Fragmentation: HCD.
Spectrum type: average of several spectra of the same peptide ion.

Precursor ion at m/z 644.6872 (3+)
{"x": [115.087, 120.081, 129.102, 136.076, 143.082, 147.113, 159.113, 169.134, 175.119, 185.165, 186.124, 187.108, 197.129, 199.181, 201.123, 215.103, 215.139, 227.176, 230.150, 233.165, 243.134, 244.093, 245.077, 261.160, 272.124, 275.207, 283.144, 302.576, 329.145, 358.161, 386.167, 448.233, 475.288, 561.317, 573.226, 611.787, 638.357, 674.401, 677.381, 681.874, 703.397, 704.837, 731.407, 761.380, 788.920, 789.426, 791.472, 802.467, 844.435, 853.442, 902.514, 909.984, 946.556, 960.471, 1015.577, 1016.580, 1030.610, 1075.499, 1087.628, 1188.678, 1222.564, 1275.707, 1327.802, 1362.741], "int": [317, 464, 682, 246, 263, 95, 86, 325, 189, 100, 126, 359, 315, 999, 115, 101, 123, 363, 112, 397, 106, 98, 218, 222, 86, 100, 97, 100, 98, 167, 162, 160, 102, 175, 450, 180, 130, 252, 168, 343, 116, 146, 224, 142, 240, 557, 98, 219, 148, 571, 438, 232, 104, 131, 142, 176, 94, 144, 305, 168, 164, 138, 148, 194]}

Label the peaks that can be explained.
* 159.113 = internal VS-CO
* 175.119 = y1+
* 186.124 = internal GK
* 187.108 = internal VS
* 199.181 = a2+
* 215.103 = internal DV
* 215.139 = internal LE-CO
* 227.176 = b2+
* 243.134 = internal LE
* 245.077 = internal ED
* 358.161 = internal LED
* 448.233 = y3+
* 561.317 = y4+
* 638.357 = y11++
* 674.401 = y5+
* 681.874 = y12++
* 731.407 = y13++
* 788.920 = y14++
* 789.426 = y6+
* 844.435 = y15-H2O++
* 853.442 = y15++
* 902.514 = y7+
* 909.984 = y16++
* 1030.610 = y8+
* 1087.628 = y9+
* 1188.678 = y10+
* 1275.707 = y11+
* 1362.741 = y12+

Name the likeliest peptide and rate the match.
ILEDVSSTGKLDIIC[+57.0215]LR [99%]

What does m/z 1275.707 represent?
At m/z 1275.707: y11+, corresponding to the last 11 residues (STGKLDIICLR), charge 1+.